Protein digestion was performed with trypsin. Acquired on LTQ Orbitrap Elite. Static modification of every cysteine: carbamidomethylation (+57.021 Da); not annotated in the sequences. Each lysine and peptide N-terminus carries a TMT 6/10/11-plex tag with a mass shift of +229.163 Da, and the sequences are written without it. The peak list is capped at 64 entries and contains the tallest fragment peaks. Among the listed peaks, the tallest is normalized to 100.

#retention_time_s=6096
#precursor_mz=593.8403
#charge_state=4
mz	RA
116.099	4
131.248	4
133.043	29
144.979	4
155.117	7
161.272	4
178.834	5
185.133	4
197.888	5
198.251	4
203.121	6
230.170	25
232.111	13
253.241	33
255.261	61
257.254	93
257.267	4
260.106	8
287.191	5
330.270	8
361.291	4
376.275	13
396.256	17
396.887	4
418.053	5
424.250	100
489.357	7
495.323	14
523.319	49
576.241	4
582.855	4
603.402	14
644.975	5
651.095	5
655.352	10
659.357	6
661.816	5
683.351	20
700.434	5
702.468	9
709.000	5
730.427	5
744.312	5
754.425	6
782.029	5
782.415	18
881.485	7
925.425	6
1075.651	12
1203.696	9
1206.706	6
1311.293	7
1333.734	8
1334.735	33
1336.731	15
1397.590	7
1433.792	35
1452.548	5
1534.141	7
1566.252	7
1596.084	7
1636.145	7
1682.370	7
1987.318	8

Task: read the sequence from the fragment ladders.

The 4+ precursor ion, m/z 593.8403, has neutral mass 2371.332 Da.

y-ion ladder, read starting at the C-terminus, from H2O plus a proton (19.018):
y1 376.275: +357.257 = K(+229.16)
y2 489.357: +113.082 = L/I
y3 603.402: +114.045 = N
y4 702.468: +99.066 = V
Between the last y ion and the whole peptide (MH+): 1669.87 = an unassigned stretch

The b ions, taken from the N-terminus, build up from a proton (1.007):
b1 287.191: +286.184 = G with the terminal +229.16
b2 424.250: +137.059 = H
b3 523.319: +99.069 = V
b4 683.351: +160.032 = C(+57.02)
b5 782.415: +99.064 = V
b6 881.485: +99.070 = V

From b 881.485, y 702.468 and the neutral mass: 789.39 = an unassigned stretch

Result: GHVCVV[789.39 Da]VNLK, incomplete where a mass is shown. L is written for L/I.

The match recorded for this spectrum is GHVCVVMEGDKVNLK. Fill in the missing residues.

Gap 789.39 -> MEGDK(tmt) (789.389)
Calculated mass 2371.332 Da; observed 2371.332 Da.

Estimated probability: 99%
Peak labels:
ion	m/z
C(cam) immonium	133.043
intact tag	230.170
b1	287.191
y1	376.275
a2	396.256
b2	424.250
y2	489.357
a3	495.323
b3	523.319
y3	603.402
a4	655.352
int. EGDK	659.357
b4	683.351
y4	702.468
a5	754.425
b5	782.415
b6	881.485